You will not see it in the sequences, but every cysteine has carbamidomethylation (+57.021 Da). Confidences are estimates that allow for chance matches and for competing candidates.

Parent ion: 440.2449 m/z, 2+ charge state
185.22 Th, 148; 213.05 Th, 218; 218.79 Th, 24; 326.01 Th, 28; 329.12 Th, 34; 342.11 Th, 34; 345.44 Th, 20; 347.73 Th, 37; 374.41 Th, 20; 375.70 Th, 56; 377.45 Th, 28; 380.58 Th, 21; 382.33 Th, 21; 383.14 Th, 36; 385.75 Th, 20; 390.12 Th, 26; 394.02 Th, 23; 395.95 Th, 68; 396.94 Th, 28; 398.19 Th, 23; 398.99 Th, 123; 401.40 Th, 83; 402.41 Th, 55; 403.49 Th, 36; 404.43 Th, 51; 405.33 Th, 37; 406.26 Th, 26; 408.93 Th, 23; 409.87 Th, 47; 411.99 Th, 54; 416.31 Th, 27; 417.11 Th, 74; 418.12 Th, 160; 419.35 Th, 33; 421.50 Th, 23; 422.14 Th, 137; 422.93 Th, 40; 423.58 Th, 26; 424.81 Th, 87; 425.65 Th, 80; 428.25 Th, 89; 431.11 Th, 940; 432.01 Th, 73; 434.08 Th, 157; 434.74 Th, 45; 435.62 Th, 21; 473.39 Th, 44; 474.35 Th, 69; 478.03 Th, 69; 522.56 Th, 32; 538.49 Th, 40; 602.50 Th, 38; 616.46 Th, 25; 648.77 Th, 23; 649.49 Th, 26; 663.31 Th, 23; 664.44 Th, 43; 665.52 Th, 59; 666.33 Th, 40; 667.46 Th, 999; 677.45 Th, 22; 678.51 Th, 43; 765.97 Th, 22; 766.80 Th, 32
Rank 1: LVEVYEK [likely, 70%]
Measured neutral mass: 878.475 Da
Interpreted peaks: 667.46: y(5), 431.11: prec-H2O 2+, 213.05: b(2), 185.22: a(2), 422.14: y(3)-NH3, 342.11: b(3)

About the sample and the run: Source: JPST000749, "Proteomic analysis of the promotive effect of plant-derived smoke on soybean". Enzyme used for proteolysis: trypsin. Data acquired on LTQ Orbitrap. Fragment tolerance: 0.5 m/z.